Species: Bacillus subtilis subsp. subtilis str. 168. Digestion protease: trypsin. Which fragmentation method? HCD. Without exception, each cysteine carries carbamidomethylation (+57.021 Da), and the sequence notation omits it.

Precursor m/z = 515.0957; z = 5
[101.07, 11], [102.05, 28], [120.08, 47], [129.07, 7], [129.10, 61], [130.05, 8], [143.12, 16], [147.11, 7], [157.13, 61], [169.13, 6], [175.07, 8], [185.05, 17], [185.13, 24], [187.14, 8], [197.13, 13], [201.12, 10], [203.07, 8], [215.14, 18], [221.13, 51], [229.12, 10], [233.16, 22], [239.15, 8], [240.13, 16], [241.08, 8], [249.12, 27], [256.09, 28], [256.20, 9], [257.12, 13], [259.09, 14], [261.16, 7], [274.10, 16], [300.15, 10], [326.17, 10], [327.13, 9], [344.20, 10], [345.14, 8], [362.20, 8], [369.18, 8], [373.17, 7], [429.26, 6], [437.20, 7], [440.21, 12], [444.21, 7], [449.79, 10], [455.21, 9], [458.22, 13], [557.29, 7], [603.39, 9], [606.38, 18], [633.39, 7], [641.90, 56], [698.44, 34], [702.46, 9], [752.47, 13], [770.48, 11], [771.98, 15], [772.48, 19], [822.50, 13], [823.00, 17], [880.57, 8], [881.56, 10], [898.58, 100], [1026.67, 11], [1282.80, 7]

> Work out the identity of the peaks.
y8 (898.58), y1-18 (129.10), a2 (157.13), y12^2+ (641.90), internal-TF-28 (221.13), imm. F (120.08), y13^2+ (698.44), imm. E (102.05), internal-DSA-18 (256.09), internal-TF (249.12), b2 (185.13), internal-FI-28 (233.16), y14^2+ iso1 (772.48), internal-LT (215.14), y11^2+ (606.38), internal-DS-18 (185.05), y15^2+ iso1 (823.00), internal-DSA (274.10), y14^2+ (771.98), internal-EE (259.09), internal-PV (197.13), b5 (458.22), y15^2+ (822.50), internal-AGQ (257.12), b5-18 (440.21), y9 (1026.67), imm. Q (101.07), y8-17 (881.56), internal-ID (229.12), internal-LTF-18 (344.20), y8^2+ (449.79), internal-VT (201.12), b3 (300.15), y5 (603.39), y6 (702.46), y8-18 (880.57), internal-DS (203.07), internal-LTF (362.20), b4-18 (369.18), internal-LT-28 (187.14), internal-EE-18 (241.08), internal-DS-28 (175.07), y12 (1282.80), b6 (557.29), internal-DSAV (373.17), internal-AG (129.07), y12-17^2+ (633.39), internal-FI (261.16), y1 (147.11), internal-PV-28 (169.13)

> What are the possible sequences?
AIDSAVEELTFIAGQKPVVTRAKK
Assignment confidence: near certain
Alternative assignments: n/a